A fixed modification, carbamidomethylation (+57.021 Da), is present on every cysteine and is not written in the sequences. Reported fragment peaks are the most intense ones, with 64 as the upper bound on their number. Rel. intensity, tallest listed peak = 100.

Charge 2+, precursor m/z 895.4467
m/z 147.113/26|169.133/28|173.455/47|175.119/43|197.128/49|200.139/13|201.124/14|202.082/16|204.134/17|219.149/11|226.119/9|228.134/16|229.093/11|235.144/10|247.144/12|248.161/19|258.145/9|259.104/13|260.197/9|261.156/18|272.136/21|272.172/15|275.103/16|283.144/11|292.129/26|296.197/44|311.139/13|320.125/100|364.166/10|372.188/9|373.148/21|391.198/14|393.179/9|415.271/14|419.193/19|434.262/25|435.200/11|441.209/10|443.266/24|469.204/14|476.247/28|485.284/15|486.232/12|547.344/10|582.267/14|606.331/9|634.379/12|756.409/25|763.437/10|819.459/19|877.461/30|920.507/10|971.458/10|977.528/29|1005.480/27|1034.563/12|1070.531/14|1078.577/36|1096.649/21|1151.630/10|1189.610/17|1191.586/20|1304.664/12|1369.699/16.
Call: NSGNILSVGNMNISQNK
Estimated probability: 99%
Next best: n/a
Calculated mass: 1788.8788 Da; Intensity explained: 17%; Bonds covered: 9 of 16; From protein: Filamentous hemeagglutinin family domain protein (HMPREF0397_1811, D5RF26); Location: 620-636; Organism: Fusobacterium nucleatum; Measured neutral mass: 1788.879 Da; Order taken from the database: N1-S2, S7-V8, G9-I13, S14-Q15
Labelled peaks:
m/z 147.113/26 y1|169.133/28 unknown|173.455/47 unknown|175.119/43 unknown|197.128/49 unknown|200.139/13 unknown|201.124/14 unknown|202.082/16 b2|204.134/17 unknown|219.149/11 unknown|226.119/9 unknown|228.134/16 unknown|229.093/11 unknown|235.144/10 unknown|247.144/12 unknown|248.161/19 unknown|258.145/9 unknown|259.104/13 b3|260.197/9 unknown|261.156/18 y2|272.136/21 unknown|272.172/15 unknown|275.103/16 unknown|283.144/11 unknown|292.129/26 unknown|296.197/44 unknown|311.139/13 unknown|320.125/100 unknown|364.166/10 unknown|372.188/9 y3-NH3|373.148/21 b4|391.198/14 unknown|393.179/9 unknown|415.271/14 unknown|419.193/19 unknown|434.262/25 unknown|435.200/11 unknown|441.209/10 unknown|443.266/24 unknown|469.204/14 b5-NH3|476.247/28 y4|485.284/15 unknown|486.232/12 b5|547.344/10 unknown|582.267/14 unknown|606.331/9 unknown|634.379/12 unknown|756.409/25 unknown|763.437/10 unknown|819.459/19 unknown|877.461/30 unknown|920.507/10 unknown|971.458/10 unknown|977.528/29 unknown|1005.480/27 y9|1034.563/12 unknown|1070.531/14 unknown|1078.577/36 unknown|1096.649/21 unknown|1151.630/10 unknown|1189.610/17 unknown|1191.586/20 y11|1304.664/12 y12|1369.699/16 unknown.

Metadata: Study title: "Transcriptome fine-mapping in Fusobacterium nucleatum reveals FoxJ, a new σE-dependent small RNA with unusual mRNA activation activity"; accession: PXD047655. Taxonomy: Fusobacterium nucleatum subsp. nucleatum ATCC 23726. Cleavage enzyme: trypsin. The peptide ions were fragmented by HCD; the mass spectrometer was Orbitrap Fusion.